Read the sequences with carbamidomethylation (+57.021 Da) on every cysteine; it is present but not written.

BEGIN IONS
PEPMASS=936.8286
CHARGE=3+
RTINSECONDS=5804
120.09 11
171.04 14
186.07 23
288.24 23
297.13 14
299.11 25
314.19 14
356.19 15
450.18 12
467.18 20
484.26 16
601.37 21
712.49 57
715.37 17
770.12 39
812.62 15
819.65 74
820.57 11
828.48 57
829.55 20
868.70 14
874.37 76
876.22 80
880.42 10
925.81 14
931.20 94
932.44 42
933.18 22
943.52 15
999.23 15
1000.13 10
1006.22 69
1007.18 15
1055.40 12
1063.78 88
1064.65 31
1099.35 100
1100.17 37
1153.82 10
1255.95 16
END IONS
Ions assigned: [(288.24, "y_2 +LR"), (601.37, "y_5 +PSE"), (715.37, "y_6 +N"), (828.48, "y_7 +I"), (943.52, "y_8 +D"), (712.49, "y_12^2"), (770.12, "y_13^2 +D"), (819.65, "y_14^2 +V"), (876.22, "y_15^2 +I"), (1006.22, "y_17^2 +FI"), (1063.78, "y_18^2 +D"), (1099.35, "y_19^2 +A"), (1255.95, "y_22^2 +GQQ"), (880.42, "y_23^3 +Q"), (171.04, "b_2 +LG"), (299.11, "b_3 +Q"), (356.19, "b_4 +G"), (484.26, "b_5 +Q"), (467.18, "b_5-17"), (931.20, "prec-18^3"), (120.09, "imm F"), (829.55, "y_7+i")]
Top hit: LGQGQQADFIIVDRNPLDINPSELR (0.99)
Modified residues: none
Error: +2.6 ppm
Matched intensity: 69%
Source protein: Amidohydrolase family protein (N4G62_14885, A0ABU5LU81)

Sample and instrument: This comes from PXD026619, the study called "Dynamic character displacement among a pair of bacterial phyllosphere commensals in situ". Species in the dataset: Rhizobium sp. Leaf68 and Sphingomonas sp. Leaf257. The digestion used trypsin. Fragmentation was carried out by HCD, with Orbitrap Fusion as the instrument. Fragment m/z values are accurate only to about 0.5.